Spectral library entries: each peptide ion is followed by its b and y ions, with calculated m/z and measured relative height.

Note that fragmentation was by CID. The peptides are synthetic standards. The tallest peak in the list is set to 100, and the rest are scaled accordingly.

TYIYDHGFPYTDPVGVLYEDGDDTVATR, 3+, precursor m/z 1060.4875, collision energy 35
[347.204,9] (y3)
[378.202,1] (b3)
[389.190,1] (y7++)
[397.179,1] (b6++)
[446.272,2] (y4)
[475.215,1] (y9++)
[499.224,1] (b8++)
[541.266,2] (b4)
[547.320,6] (y5)
[621.268,3] (y11++)
[629.282,4] (b10++)
[656.293,3] (b5)
[662.347,11] (y6)
[677.810,8] (y12++)
[679.806,2] (b11++)
[737.320,5] (b12++)
[777.374,10] (y7)
[793.352,2] (b6)
[805.389,2] (y15++)
[834.395,21] (y8)
[835.380,17] (b14++)
[850.373,17] (b7)
[853.915,13] (y16++)
[863.891,9] (b15++)
[911.429,13] (y17++)
[913.425,60] (b16++)
[949.422,34] (y9)
[969.967,15] (b17++)
[997.441,31] (b8)
[1043.484,100] (y19++)
[1051.499,16] (b18++)
[1078.465,30] (y10)
[1092.011,19] (y20++)
[1094.494,4] (b9)
[1116.020,18] (b19++)
[1165.545,4] (y21++)
[1173.534,12] (b20++)
[1202.044,4] (b21++)
[1241.528,50] (y11)
[1257.557,7] (b10)
[1259.558,7] (b22++)
[1262.585,5] (y23++)
[1317.071,1] (b23++)
[1354.612,28] (y12)
[1358.605,9] (b11)
[1367.595,7] (b24++)
[1401.630,13] (y25++)
[1458.172,4] (y26++)
[1473.632,13] (b12)
[1503.172,3] (b27++)
[1510.702,7] (y14)
[1570.685,1] (b13)
[1609.770,1] (y15)
[1669.753,6] (b14)
[1706.823,1] (y16)
[1726.775,2] (b15)
[1821.850,1] (y17)
[1825.843,3] (b16)
[1938.927,1] (b17)

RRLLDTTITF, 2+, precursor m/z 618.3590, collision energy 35
[267.134,18] (y2)
[313.210,3] (b2)
[327.706,100] (b5++)
[378.230,4] (b6++)
[380.218,3] (y3)
[426.294,2] (b3)
[428.754,20] (b7++)
[481.266,1] (y4)
[485.296,33] (b8++)
[535.819,37] (b9++)
[539.378,9] (b4)
[540.308,11] (y9++)
[582.313,13] (y5)
[654.405,65] (b5)
[697.340,1] (y6)
[755.452,1] (b6)
[810.424,1] (y7)
[856.500,1] (b7)
[923.508,1] (y8)
[969.584,4] (b8)
[1070.632,1] (b9)
[1079.609,2] (y9)

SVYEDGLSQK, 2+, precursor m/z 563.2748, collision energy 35
[187.108,10] (b2)
[275.171,1] (y2)
[324.172,1] (y6++)
[350.171,8] (b3)
[362.203,9] (y3)
[470.225,100] (y8++)
[475.287,2] (y4)
[479.214,9] (b4)
[519.759,3] (y9++)
[532.309,5] (y5)
[594.241,1] (b5)
[647.336,30] (y6)
[651.262,1] (b6)
[764.346,6] (b7)
[776.378,23] (y7)
[851.378,2] (b8)
[939.442,61] (y8)
[979.437,4] (b9)

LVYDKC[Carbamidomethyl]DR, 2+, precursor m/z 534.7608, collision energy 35
[175.119,11] (y1)
[213.160,11] (b2)
[289.639,5] (y4++)
[290.146,5] (y2)
[310.176,1] (b5++)
[347.153,2] (y5++)
[376.223,2] (b3)
[390.191,1] (b6++)
[428.685,100] (y6++)
[447.705,1] (b7++)
[450.177,13] (y3)
[478.219,22] (y7++)
[491.250,8] (b4)
[578.271,22] (y4)
[619.345,2] (b5)
[693.298,19] (y5)
[779.376,1] (b6)
[856.362,52] (y6)
[894.403,20] (b7)
[955.430,1] (y7)

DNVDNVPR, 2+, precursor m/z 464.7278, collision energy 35
[175.119,3] (y1)
[230.077,48] (b2)
[272.172,100] (y2)
[329.146,29] (b3)
[350.193,5] (y6++)
[371.240,15] (y3)
[407.214,2] (y7++)
[444.173,7] (b4)
[485.283,19] (y4)
[558.215,6] (b5)
[600.310,92] (y5)
[657.284,46] (b6)
[699.378,48] (y6)
[754.337,1] (b7)
[813.421,1] (y7)